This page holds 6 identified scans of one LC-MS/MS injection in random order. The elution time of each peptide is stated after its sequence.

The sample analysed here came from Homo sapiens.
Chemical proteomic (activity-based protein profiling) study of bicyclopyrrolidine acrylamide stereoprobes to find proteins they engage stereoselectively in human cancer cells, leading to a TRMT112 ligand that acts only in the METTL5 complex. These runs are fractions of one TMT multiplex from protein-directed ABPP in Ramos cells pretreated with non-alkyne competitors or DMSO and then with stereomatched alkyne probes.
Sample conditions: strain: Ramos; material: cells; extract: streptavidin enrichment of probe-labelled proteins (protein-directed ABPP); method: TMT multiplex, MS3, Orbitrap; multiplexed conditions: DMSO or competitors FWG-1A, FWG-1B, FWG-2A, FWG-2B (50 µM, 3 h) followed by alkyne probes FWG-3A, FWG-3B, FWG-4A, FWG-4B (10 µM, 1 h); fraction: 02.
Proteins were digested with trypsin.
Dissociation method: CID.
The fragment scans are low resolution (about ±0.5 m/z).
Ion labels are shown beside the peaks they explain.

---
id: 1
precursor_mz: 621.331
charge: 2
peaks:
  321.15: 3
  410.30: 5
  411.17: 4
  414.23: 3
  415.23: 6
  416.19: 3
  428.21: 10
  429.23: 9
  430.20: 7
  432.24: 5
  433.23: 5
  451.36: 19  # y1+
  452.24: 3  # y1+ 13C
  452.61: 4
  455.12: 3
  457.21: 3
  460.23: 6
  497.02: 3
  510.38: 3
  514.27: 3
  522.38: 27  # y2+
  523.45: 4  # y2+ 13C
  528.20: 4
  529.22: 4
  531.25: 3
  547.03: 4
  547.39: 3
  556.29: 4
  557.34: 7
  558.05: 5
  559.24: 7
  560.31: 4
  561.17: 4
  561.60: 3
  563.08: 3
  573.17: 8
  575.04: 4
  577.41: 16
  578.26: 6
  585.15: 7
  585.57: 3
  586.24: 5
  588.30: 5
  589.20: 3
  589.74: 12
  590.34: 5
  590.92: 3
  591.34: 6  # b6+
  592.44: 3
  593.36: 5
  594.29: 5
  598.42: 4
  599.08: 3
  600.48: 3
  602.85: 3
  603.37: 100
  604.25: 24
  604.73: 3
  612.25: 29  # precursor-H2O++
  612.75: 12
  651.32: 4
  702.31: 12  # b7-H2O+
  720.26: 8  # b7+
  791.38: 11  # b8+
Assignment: [+42.0106]-ATSTSTEAK[+304.2071]
Reliability: 90%
Other contenders: none close
RT (min): 32.9

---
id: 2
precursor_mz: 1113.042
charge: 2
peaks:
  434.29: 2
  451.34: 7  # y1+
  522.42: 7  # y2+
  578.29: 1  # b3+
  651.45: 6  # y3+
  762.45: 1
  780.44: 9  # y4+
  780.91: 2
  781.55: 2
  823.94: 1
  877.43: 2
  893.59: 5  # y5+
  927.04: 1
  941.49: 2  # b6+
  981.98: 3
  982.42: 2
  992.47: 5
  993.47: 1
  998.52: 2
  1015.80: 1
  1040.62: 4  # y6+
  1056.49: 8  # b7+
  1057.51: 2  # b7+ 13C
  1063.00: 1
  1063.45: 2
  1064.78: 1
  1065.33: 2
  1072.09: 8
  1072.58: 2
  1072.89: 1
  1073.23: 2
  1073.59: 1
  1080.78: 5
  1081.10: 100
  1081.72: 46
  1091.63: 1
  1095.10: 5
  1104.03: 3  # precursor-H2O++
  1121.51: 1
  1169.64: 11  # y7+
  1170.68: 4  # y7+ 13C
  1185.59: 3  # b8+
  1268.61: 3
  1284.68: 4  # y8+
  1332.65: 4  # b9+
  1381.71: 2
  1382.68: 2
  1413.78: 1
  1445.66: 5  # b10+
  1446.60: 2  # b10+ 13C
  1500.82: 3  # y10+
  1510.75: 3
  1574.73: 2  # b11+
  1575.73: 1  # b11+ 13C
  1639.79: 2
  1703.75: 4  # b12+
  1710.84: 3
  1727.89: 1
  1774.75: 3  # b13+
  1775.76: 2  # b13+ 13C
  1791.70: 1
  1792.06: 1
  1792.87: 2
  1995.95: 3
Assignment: [+304.2071]-EGSM[+15.9949]SEDEFIEEAK[+304.2071]
Reliability: 99%
Other contenders: none close
RT (min): 154.3

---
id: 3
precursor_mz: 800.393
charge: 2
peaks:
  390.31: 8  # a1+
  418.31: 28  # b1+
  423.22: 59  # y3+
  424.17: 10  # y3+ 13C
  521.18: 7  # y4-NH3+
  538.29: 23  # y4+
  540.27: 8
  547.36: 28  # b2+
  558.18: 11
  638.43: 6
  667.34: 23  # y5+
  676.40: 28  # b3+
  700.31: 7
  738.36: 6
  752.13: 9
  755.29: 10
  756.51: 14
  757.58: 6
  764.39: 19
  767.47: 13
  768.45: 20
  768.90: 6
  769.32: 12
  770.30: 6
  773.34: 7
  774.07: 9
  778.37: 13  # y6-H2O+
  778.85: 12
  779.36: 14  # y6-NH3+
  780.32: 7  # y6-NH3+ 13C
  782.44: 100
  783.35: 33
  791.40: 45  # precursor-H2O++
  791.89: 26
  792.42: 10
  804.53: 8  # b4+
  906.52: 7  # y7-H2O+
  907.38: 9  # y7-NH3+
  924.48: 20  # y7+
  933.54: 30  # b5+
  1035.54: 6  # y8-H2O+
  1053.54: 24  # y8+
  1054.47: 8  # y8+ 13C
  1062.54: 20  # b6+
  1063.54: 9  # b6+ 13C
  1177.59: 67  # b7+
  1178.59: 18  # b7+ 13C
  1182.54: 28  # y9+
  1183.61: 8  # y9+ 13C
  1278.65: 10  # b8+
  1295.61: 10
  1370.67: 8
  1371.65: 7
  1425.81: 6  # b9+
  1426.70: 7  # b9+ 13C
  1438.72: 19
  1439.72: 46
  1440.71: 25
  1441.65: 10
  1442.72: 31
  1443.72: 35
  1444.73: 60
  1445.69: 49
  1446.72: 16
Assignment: [+304.2071]-LEEQEEDTFR
Reliability: 99%
Other contenders: none close
RT (min): 150.6

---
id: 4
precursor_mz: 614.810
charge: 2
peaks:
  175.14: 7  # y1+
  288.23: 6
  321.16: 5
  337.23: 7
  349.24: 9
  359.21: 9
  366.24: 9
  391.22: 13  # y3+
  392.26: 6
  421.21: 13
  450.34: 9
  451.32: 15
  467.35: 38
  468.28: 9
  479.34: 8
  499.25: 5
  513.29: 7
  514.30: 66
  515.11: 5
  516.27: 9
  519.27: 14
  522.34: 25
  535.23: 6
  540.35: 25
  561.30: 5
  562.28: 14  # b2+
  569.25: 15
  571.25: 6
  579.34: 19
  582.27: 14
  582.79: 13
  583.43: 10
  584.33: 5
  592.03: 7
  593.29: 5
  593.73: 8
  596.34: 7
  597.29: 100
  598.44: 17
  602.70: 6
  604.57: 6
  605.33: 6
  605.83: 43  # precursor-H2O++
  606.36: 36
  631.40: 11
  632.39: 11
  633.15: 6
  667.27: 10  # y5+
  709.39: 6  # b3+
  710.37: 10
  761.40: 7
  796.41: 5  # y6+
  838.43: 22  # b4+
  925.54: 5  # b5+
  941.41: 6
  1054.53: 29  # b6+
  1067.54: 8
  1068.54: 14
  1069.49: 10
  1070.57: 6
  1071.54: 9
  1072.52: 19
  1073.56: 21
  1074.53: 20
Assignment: [+304.2071]-QEFESER
Reliability: 98%
Other contenders: none close
RT (min): 134.7

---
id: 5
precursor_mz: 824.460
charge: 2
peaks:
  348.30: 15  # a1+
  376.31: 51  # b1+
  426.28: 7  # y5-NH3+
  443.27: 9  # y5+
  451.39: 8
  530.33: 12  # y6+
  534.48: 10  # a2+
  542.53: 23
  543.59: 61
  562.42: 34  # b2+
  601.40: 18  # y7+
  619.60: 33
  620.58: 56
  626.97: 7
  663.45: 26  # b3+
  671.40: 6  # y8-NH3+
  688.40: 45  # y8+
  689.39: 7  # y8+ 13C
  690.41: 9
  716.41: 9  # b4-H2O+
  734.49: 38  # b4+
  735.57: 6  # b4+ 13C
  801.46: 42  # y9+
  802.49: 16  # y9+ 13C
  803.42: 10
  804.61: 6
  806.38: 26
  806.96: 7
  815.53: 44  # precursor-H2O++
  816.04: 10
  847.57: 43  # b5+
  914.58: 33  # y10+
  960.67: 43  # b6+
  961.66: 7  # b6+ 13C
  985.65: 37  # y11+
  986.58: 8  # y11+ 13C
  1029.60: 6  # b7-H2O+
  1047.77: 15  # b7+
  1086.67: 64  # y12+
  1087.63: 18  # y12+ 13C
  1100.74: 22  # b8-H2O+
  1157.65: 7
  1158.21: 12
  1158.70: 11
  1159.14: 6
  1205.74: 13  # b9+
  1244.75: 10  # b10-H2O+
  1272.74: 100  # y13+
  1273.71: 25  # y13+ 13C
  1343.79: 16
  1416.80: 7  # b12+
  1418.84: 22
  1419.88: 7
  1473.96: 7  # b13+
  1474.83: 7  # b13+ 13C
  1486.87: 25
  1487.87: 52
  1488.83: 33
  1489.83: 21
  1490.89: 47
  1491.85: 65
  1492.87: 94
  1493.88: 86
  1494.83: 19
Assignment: [+304.2071]-AWTALLSASGPGGR
Reliability: 99%
Other contenders: none close
RT (min): 174.0

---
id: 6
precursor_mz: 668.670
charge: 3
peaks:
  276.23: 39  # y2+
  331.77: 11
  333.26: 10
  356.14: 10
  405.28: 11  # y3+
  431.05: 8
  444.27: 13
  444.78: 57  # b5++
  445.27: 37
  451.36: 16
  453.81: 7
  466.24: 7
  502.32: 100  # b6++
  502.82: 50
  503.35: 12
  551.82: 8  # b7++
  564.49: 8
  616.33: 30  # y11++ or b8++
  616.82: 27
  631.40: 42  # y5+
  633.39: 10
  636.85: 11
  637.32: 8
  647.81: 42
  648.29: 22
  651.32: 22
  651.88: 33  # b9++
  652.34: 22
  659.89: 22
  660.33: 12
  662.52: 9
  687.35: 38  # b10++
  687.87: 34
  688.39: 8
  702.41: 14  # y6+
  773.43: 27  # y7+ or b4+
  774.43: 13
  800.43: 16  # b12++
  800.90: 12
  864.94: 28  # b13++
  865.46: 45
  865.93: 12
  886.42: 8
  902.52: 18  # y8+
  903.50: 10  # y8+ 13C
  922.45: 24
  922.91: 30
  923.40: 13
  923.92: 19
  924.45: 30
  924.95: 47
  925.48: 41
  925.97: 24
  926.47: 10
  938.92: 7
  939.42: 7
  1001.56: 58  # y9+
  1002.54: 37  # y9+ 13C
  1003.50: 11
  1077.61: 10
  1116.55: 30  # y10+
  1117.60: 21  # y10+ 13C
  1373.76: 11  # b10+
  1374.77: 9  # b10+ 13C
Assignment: [+304.2071]-RPSQDDVEAAPEETR
Reliability: 99%
Other contenders: none close
RT (min): 149.4